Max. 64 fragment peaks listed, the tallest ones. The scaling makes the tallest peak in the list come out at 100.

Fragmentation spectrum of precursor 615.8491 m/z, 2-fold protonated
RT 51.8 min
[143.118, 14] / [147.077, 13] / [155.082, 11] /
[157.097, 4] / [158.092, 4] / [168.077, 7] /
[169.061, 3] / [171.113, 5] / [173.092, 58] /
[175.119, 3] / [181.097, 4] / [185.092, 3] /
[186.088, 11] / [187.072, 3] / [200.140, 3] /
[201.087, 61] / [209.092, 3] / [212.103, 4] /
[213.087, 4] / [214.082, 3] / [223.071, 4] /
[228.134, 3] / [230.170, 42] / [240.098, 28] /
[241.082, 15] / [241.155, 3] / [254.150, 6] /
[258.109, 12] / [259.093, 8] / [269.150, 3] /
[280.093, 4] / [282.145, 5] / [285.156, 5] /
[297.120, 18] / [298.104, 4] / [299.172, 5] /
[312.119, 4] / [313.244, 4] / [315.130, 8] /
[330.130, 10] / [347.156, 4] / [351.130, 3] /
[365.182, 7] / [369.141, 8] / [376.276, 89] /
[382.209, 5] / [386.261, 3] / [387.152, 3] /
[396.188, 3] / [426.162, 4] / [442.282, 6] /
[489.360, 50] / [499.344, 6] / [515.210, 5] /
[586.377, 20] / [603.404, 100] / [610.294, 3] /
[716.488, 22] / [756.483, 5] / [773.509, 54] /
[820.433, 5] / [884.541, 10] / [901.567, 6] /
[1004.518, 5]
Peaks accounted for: 376.276 y1 +K(tmt) | 489.360 y2 +L | 603.404 y3 +N | 716.488 y4 +I | 773.509 y5 +G | 901.567 y6 +Q | 201.087 b2 +AE | 330.130 b3 +E | 515.210 b5 +QG | 586.377 y3-NH3 | 756.483 y5-NH3 | 884.541 y6-NH3 | 312.119 b3-H2O | 173.092 a2 | 143.118 int(GI-CO) | 158.092 int(QG-CO) | 171.113 int(GI) | 186.088 int(QG) | 200.140 int(IN-CO) | 228.134 int(IN) | 240.098 int(EQ-H2O) | 241.082 int(EE-H2O) | 258.109 int(EQ) | 259.093 int(EE) | 285.156 int(GIN) | 297.120 int(EQG-H2O) | 299.172 int(QGI) | 315.130 int(EQG) | 369.141 int(EEQ-H2O) | 387.152 int(EEQ) | 230.170 cleaved tag
Sequences that fit:
1) AEEQGINLK(tmt) (0.99)
Modifications: a TMT 6/10/11-plex tag on K9
Elemental formula: C50[13C]4H92N13[15N]O18
Calculated monoisotopic mass: 1229.6819 Da
Precursor mass error: +1.5 ppm
Explained intensity: 82%
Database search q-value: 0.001
From protein: DNA topoisomerase 2 (Top2, P15348)
Order taken from the database: A1-E2

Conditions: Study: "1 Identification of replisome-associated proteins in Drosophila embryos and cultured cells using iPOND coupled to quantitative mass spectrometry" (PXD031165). Sample: Drosophila melanogaster. The proteins had been digested by trypsin. MS2 fragmentation method: HCD.